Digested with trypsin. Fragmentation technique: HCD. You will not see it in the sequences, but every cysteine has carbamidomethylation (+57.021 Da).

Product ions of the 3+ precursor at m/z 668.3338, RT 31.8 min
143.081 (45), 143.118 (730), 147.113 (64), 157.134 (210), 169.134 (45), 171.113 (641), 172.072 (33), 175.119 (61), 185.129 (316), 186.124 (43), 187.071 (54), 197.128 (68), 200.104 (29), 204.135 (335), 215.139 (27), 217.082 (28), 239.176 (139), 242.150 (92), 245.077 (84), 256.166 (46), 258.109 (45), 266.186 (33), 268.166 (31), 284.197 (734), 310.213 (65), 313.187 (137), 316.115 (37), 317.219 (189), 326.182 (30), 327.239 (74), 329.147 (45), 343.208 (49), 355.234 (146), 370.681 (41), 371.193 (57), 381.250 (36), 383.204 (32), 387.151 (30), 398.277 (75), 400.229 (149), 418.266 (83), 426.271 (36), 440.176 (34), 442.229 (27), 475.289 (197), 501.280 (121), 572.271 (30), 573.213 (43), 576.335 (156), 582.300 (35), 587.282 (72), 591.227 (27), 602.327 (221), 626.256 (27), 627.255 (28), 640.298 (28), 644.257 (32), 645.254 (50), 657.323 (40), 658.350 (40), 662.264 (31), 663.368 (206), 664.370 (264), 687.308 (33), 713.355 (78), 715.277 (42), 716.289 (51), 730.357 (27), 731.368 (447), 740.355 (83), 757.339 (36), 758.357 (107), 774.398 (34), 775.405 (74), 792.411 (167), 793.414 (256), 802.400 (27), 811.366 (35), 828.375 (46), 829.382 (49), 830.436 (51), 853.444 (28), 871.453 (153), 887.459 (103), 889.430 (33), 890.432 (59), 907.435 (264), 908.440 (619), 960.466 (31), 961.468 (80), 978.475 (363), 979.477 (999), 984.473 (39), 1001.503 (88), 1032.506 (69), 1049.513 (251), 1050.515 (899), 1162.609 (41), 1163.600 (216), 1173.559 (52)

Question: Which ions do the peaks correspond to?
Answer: {"175.12": "y1", "343.21": "y3", "400.23": "y4", "501.28": "y5", "602.33": "y6", "731.37": "y7", "830.44": "y8", "887.46": "y9", "1001.50": "y10", "657.32": "b6", "871.45": "b8", "1173.56": "b11", "587.28": "b11 2+", "326.18": "y3-NH3", "383.20": "y4-NH3", "713.36": "y7-H2O", "640.30": "b6-NH3", "740.36": "b7-H2O", "370.68": "b7-H2O 2+", "853.44": "b8-H2O", "984.47": "b9-H2O"}

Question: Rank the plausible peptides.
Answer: KVDENATLMNGVETTGPAR
Match confidence: near certain, 99%
Runners-up: n/a
Likely also present: GILAADESTGTIGK (2+, m/z 666.85): y1 147.11, b2 171.11, y2 204.14, b3 284.20, y3 317.22, b4 355.23, y4 418.27, b5 426.27, y5 475.29, y6 576.34, y7 663.37, y8 792.41, y9 907.44, y10 978.48, y11 1049.51